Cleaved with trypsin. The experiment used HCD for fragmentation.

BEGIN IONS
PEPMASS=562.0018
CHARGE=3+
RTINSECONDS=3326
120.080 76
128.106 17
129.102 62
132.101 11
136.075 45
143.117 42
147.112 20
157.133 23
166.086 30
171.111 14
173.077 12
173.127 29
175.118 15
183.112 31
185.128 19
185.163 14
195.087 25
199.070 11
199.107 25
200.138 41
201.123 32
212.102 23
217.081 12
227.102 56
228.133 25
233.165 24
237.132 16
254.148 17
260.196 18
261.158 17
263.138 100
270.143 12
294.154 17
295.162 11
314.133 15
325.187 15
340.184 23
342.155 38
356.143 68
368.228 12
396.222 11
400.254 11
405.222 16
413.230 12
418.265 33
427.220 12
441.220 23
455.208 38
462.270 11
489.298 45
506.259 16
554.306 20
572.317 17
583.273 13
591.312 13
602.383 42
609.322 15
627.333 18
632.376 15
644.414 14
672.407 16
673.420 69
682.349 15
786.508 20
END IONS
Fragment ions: {"y1-H2O": 129.102, "y1": 147.112, "a2": 173.127, "b2-H2O": 183.112, "b2": 201.123, "y2": 260.196, "b3-H2O": 270.143, "internal SPE": 314.133, "internal PEI": 340.184, "y4-H2O": 400.254, "y4": 418.265, "internal SPEI": 427.220, "y5": 489.298, "y6": 602.383, "b6-H2O": 609.322, "b6": 627.333, "y7": 673.420, "y8": 786.508}
Assignment: VTSPEIVTALAIAGTLK
Assignment confidence: 0.99
Mods: none; Error: +1.0 ppm; Intensity explained: 31%; Termini: one end was not made by the enzyme